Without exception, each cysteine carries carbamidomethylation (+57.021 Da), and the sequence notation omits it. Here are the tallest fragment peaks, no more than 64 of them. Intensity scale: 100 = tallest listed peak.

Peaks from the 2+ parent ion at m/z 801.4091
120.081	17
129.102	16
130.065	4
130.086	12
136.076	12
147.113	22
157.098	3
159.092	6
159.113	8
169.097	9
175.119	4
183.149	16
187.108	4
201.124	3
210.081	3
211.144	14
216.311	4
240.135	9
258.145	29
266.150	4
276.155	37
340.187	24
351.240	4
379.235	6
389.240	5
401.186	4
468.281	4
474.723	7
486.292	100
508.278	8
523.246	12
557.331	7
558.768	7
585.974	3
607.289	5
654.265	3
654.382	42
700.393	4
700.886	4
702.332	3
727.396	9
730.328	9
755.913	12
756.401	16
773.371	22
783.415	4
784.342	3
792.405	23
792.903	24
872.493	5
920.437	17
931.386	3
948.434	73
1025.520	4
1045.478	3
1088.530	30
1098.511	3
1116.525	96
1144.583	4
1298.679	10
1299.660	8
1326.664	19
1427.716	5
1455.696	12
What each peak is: {"120.081": "immonium F", "129.102": "y1-H2O+", "130.086": "y1-NH3+", "147.113": "y1+", "169.097": "int PA", "183.149": "int PI-CO", "211.144": "int PI", "258.145": "y2-H2O+", "266.150": "int PAP", "276.155": "y2+", "340.187": "int PIE", "379.235": "int PAPI", "389.240": "y3+", "401.186": "b7++", "468.281": "y4-H2O+", "474.723": "b8++", "486.292": "y4+", "508.278": "int PAPIE", "523.246": "b9++", "557.331": "y5+", "558.768": "b10++", "607.289": "b11++", "654.382": "y6+", "700.393": "y13++", "702.332": "a6+", "730.328": "b6+", "784.342": "b7-NH3+", "792.405": "prec-H2O++", "792.903": "prec-NH3++", "872.493": "y8+", "920.437": "a8+", "948.434": "b8+", "1045.478": "b9+", "1088.530": "a10+", "1098.511": "b10-H2O+", "1116.525": "b10+", "1144.583": "y11+", "1326.664": "b12+", "1427.716": "a13+", "1455.696": "b13+"}
ID: (ac)-CRVNSAAFPAPIEK
Conf.: leaning
Measured neutral mass: 1600.804 Da

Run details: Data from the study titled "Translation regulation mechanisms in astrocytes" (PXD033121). The biological material was derived from Mus musculus. Protease used: trypsin. Instrument: Q Exactive HF (fragmentation by HCD).